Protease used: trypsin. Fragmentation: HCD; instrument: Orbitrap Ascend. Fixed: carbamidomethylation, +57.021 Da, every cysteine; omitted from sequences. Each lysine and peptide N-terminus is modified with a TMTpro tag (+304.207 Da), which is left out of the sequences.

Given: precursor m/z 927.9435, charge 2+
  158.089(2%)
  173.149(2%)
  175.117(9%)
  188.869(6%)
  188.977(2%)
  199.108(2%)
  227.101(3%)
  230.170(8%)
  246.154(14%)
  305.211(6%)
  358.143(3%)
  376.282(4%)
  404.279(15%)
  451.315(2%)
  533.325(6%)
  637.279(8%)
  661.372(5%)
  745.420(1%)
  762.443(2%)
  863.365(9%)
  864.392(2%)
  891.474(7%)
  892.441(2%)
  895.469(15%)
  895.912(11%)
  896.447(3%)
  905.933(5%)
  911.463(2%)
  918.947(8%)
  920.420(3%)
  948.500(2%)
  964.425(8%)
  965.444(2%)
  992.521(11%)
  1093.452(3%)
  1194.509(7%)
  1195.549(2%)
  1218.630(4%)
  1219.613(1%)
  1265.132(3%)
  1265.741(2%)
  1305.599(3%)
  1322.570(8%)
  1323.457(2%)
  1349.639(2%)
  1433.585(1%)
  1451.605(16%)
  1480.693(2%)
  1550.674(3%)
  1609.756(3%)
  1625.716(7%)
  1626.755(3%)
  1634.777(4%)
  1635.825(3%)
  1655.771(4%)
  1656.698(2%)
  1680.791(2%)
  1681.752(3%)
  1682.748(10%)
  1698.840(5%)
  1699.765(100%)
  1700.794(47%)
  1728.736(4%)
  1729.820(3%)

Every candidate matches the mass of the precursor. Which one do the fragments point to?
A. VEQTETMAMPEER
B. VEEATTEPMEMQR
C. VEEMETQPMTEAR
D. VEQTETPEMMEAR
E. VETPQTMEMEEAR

(D)
In terms of matched b and y ions, the counts are 14 for A, 6 for B, 9 for C, 20 for D and 9 for E.

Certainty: 0.99
Labelled peaks: [(1451.61, "y12"), (404.28, "b1"), (246.15, "y2"), (992.52, "b6"), (863.37, "y7"), (175.12, "y1"), (918.95, "precursor-18(2+)"), (964.43, "y8"), (637.28, "y5"), (1322.57, "y11"), (891.47, "b5"), (1194.51, "y10"), (305.21, "intact tag"), (533.33, "b2"), (661.37, "b3"), (376.28, "a1"), (1218.63, "b8"), (1609.76, "b11"), (1093.45, "y9"), (358.14, "int PEM"), (762.44, "b4"), (1349.64, "b9"), (1680.79, "b12"), (158.09, "y1-17"), (1480.69, "b10"), (745.42, "b4-17"), (1433.59, "y12-18")]